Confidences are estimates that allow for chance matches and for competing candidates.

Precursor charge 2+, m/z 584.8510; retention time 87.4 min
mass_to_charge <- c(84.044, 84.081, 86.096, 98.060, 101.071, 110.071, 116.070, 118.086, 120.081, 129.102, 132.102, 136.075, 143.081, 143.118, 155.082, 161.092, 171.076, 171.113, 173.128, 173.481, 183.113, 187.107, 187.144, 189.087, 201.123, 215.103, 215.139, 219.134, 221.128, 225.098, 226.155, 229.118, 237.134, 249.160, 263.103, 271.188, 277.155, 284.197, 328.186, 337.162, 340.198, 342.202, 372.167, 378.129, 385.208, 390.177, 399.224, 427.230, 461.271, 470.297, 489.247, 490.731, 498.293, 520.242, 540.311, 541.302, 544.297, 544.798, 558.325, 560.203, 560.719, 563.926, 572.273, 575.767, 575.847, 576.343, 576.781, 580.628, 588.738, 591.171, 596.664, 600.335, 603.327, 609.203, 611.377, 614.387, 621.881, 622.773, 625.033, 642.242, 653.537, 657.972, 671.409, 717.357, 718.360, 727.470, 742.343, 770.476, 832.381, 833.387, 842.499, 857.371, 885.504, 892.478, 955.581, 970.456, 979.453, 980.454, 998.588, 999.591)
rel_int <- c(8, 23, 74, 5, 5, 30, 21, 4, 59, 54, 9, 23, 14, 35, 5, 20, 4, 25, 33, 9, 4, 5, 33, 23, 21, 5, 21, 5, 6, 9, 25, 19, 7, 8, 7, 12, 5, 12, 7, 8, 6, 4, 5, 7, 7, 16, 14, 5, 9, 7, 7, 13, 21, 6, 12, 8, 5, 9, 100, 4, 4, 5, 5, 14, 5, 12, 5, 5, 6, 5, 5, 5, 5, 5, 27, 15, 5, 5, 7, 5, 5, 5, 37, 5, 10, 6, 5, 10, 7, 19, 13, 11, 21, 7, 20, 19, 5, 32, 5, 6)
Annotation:
- y1 +L, 132.102
- y2 +S, 219.134
- y4 +KN, 461.271
- y5 +P, 558.325
- y6 +L, 671.409
- y7 +V, 770.476
- y8 +D, 885.504
- y9 +L, 998.588
- b2 +GL, 171.113
- b3 +L, 284.197
- b4 +D, 399.224
- b5 +V, 498.293
- b6 +L, 611.377
- y2-H2O, 201.123
- y5-H2O, 540.311
- y5-NH3, 541.302
- a2, 143.118
- a5, 470.297
- p-H2O 2+, 575.847
- p-NH3 2+, 576.343
- int LDV, 328.186
- int PKN, 340.198
- int LLD, 342.202
- int PKNS, 427.230
- imm K-NH3, 84.081
- imm L/I, 86.096
- y9 isotope, 999.591
Top candidate: GLLDVLPKNSL
Estimated probability: 0.99
Modified residues: none
Theoretical neutral mass: 1167.6863 Da
Bond coverage: 8 of 10
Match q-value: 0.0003
Neutral mass: 1167.687 Da
Order taken from the database: G1-L2, K8-N9
Further peaks fit a co-eluting peptide: STFDDIVHSF/2 at m/z 584.27, with b2 189.087, y3 390.177, y4 489.247, y6 717.357, y7 832.381, y8 979.453

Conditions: This one is from Homo sapiens. The sample: run type: fraction series; strain: SK-N-MC expressing HLA-A*02:01; material: cells; health: Ewing sarcoma; treatment: interferon gamma; dose: 100 IU/mL; time: 24 h; extract: HLA class I peptides (bb7.2 immunoprecipitation); fraction: 9. No protease step here; the peptides were measured undigested. The spectra come from Orbitrap Fusion, and fragmentation was by HCD.